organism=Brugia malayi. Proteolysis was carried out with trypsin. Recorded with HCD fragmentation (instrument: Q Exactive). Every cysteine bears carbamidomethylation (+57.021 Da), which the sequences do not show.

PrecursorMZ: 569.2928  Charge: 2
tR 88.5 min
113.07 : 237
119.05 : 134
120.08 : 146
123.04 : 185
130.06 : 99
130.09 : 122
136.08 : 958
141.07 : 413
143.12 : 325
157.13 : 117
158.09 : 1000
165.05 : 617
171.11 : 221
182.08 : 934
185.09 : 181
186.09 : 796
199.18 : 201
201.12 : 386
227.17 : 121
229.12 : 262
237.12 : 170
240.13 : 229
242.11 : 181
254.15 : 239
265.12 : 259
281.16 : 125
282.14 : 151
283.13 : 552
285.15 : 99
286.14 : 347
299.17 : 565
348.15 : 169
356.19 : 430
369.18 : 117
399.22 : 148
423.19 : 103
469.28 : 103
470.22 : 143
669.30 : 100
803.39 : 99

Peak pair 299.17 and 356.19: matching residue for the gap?
The two peaks differ by 57.02; this matches glycine (G), residue mass 57.02.

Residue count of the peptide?
The peptide has 11 residues.

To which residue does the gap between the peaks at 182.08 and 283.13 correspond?
Gap of 101.05 observed, consistent with residue mass 101.05 for threonine (T).

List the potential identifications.
1. NAIGIDLGTTY (confidence 0.99)

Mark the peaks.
[(182.08, "y1"), (283.13, "y2"), (669.30, "y6"), (186.09, "b2"), (299.17, "b3"), (356.19, "b4"), (469.28, "b5"), (265.12, "y2-18"), (423.19, "y4-18"), (281.16, "b3-18"), (282.14, "b3-17"), (158.09, "a2"), (143.12, "int. IG-28"), (171.11, "int. IG"), (201.12, "int. ID-28"), (229.12, "int. ID"), (286.14, "int. GID"), (399.22, "int. IGID"), (136.08, "Imm-Y")]

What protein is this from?
Heat shock 70 kDa protein (HSP70, P27541), residues 4 to 14 (not unique: other genes encoding it, 1).

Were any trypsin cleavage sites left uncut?
None present.

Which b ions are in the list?
b2, b3, b4 and b5.